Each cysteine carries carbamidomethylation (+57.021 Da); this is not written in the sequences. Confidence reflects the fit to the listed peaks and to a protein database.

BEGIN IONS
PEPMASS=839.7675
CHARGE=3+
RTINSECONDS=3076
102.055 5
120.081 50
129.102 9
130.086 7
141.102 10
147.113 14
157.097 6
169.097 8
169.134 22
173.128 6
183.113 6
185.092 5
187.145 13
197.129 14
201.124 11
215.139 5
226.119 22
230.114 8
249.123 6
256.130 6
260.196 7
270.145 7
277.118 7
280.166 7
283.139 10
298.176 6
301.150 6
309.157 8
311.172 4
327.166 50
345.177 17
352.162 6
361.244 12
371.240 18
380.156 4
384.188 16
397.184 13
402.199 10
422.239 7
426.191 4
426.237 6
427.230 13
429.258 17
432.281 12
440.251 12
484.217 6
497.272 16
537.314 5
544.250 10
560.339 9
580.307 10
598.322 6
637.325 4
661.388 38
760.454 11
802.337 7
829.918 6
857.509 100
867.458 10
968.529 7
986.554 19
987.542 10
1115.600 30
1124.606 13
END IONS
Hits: {"GSVTIGGTVSPAGGNFEEPVTQATLK": "very likely"}
Modifications: none | Molecular formula: C109H177N29O39 | Explained intensity: 82% | Bond coverage: 12 of 25
Explained peaks:
857.509 y8
327.166 b4-H2O
120.081 imm. F
661.388 y6
1115.600 y10
169.134 internal-PV-CO
226.119 b3-H2O
986.554 y9
345.177 b4
429.258 y8(2+)
497.272 b6-H2O
147.113 y1
197.129 internal-PV
397.184 internal-PAGGN
187.145 internal-TI-CO
432.281 y4
361.244 y3
440.251 b5-H2O
760.454 y7
201.124 internal-VT
283.139 internal-PAGG
141.102 internal-PA-CO
544.250 internal-PAGGNF
402.199 internal-TQAT
560.339 y5
129.102 y1-H2O
230.114 internal-TQ
169.097 internal-PA
280.166 internal-PVT-H2O
130.086 y1-NH3
968.529 y9-H2O
277.118 internal-FE
260.196 y2
256.130 internal-SPA
183.113 internal-VT-H2O
298.176 internal-PVT
829.918 y16(2+)
598.322 internal-PVTQAT
426.237 internal-PVTQ
249.123 internal-FE-CO
173.128 internal-VT-CO
301.150 internal-TQA
157.097 internal-SP-CO
102.055 imm. E
215.139 internal-TI
185.092 internal-SP

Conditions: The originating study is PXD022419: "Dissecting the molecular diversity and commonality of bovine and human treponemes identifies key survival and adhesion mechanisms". Proteolysis was carried out with trypsin. Source instrument: Q Exactive.